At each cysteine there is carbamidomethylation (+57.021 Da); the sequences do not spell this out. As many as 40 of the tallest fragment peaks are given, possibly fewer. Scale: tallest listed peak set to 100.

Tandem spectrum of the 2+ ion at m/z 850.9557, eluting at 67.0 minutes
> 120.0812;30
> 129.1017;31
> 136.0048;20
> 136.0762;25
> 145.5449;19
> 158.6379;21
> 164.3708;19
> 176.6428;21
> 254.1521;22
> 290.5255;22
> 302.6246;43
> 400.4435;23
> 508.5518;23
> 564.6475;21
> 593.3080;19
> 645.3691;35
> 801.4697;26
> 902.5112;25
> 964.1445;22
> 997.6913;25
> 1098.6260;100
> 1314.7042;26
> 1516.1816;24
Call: ILCTDPVTGVPYPLR (0.90)
PTMs: only the fixed ones
Precursor error: +0.1 ppm
Bonds covered: 5 of 14
From protein: Uncharacterized protein (ASPBRDRAFT_341015, A0A1L9U753)
Location: 1442-1456
Taxon: Aspergillus brasiliensis
Measured neutral mass: 1699.897 Da
Residues the ladder does not order: I1-C3, T4-D5, P6-V7, G9-V10, P11-R15
Matched peaks: 136.0762 -> Y immonium; 254.1521 -> int. GVP; 645.3691 -> y5+; 801.4697 -> y7+; 902.5112 -> y8+; 1098.6260 -> y10+; 1314.7042 -> y12+

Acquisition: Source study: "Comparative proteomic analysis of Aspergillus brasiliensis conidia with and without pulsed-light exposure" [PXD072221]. This sample is of Aspergillus brasiliensis CBS 101740 origin. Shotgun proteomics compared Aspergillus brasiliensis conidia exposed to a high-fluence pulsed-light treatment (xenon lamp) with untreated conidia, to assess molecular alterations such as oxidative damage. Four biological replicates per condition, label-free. The sample: strain: CBS 101740; material: conidia; treatment: untreated control; dose: 0 J/cm2. Digestion enzyme: trypsin. The spectra were recorded on Q Exactive HF.